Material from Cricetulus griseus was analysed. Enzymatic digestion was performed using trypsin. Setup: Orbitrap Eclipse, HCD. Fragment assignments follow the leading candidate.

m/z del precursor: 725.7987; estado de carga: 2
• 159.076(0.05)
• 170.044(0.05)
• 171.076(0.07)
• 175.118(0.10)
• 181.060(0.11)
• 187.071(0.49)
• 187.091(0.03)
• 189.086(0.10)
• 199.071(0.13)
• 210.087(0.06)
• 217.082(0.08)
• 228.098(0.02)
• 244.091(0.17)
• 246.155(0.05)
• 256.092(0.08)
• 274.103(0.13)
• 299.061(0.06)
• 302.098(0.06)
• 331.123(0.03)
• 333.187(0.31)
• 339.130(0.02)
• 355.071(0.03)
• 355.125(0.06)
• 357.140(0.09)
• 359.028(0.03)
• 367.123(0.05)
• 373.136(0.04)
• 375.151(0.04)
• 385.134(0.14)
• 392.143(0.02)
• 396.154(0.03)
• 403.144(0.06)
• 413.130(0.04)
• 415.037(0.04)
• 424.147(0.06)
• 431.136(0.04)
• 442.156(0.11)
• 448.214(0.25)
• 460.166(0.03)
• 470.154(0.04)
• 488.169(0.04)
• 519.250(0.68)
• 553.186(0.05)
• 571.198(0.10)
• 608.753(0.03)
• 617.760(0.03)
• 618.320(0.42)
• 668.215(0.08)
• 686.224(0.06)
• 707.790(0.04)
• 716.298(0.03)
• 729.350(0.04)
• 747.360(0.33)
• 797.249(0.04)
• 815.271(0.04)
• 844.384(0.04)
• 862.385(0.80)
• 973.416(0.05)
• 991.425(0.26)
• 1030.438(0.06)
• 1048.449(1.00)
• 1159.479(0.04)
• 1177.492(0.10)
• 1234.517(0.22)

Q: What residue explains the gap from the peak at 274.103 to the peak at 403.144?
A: The observed gap, 129.041, agrees with the residue mass of glutamate (E), 129.043.

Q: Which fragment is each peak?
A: y1 +R 175.12 | y2 +A 246.16 | y3 +S 333.19 | y4 +D 448.21 | y5 +A 519.25 | y6 +V 618.32 | y7 +E 747.36 | y8 +D 862.39 | y9 +E 991.43 | y10 +G 1048.45 | y11 +E 1177.49 | y12 +G 1234.52 | y12++ 617.76 | b2 +ES 217.08 | b3 +G 274.10 | b4 +E 403.14 | b5 +G 460.17 | y7-H2O 729.35 | y8-H2O 844.38 | y9-H2O 973.42 | y10-H2O 1030.44 | y11-H2O 1159.48 | y12-H2O++ 608.75 | b2-H2O 199.07 | b3-H2O 256.09 | b4-H2O 385.13 | b5-H2O 442.16 | b6-H2O 571.20 | b7-H2O 686.22 | b8-H2O 815.27 | a2 189.09 | a4 375.15 | internal-SA 159.08 | internal-GE 187.07 | internal-GEG 244.09 | internal-GED 302.10 | internal-SGEG 331.12 | internal-GEGE 373.14 | internal-EGED 431.14

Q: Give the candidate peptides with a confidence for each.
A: ESGEGEDEVADSAR (prob. 99%)

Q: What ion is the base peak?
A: The peak at m/z 1048.449 is the ion y10, which here means the last 10 residues (GEDEVADSAR), charge 1+.

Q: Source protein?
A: Leucine rich repeat containing 47 (A0A8C2M7L6), residues 351 to 364 (not unique: other genes encoding it, 2).

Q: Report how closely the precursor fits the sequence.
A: m/z calculated: 725.8001. Resulting error: -1.9 ppm.